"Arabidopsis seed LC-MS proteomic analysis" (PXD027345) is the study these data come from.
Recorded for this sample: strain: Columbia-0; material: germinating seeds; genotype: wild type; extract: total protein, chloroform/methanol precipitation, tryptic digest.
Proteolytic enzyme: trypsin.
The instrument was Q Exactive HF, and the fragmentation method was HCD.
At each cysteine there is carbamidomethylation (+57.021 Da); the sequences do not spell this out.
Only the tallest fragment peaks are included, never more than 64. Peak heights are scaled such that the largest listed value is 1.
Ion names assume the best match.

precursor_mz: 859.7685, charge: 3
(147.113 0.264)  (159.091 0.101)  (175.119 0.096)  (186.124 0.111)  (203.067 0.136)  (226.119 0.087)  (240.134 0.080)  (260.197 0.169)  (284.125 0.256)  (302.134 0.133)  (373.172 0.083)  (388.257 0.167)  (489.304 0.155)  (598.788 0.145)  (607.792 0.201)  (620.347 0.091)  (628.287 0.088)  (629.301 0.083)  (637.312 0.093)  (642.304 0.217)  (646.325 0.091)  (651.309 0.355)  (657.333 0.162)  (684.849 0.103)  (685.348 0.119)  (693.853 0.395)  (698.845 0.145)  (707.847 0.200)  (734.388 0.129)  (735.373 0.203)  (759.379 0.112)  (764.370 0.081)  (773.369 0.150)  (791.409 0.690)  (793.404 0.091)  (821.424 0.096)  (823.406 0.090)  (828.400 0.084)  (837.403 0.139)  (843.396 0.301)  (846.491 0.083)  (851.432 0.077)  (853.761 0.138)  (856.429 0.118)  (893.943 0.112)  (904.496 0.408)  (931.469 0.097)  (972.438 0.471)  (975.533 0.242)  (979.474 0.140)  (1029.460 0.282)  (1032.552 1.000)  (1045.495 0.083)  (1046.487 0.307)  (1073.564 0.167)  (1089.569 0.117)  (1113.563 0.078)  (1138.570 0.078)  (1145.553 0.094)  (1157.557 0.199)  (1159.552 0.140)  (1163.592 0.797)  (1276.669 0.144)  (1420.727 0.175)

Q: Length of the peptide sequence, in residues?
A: Its length is 26 residues.

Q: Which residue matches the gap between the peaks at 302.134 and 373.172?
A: Gap: 71.038 | Match: alanine (A) | Residue mass: 71.037

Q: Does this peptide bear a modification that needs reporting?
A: No, none.

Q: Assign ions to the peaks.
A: y1 147.113, int(GK) 186.124, b2 203.067, y2 260.197, b3-H2O 284.125, b3 302.134, b4 373.172, y4 388.257, y5 489.304, b12-H2O++ 598.788, b12++ 607.792, y6 620.347, b13-H2O++ 642.304, b13++ 651.309, b6 657.333, b14-H2O++ 698.845, b14++ 707.847, y7 734.388, b15-H2O++ 764.370, b15++ 773.369, y8 791.409, y25+++ 821.424, b17-H2O++ 828.400, b17++ 837.403, b8 843.396, parent-H2O+++ 853.761, b18++ 893.943, y9 904.496, b9 972.438, y10 975.533, b20++ 979.474, b10 1029.460, y11 1032.552, y23++ 1138.570, b11 1157.557, b24++ 1159.552, y12 1163.592, y13 1276.669, y15 1420.727

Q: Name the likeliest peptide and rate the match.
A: DSVAQRGEEGKGSIMGALGNMTGAIK 99%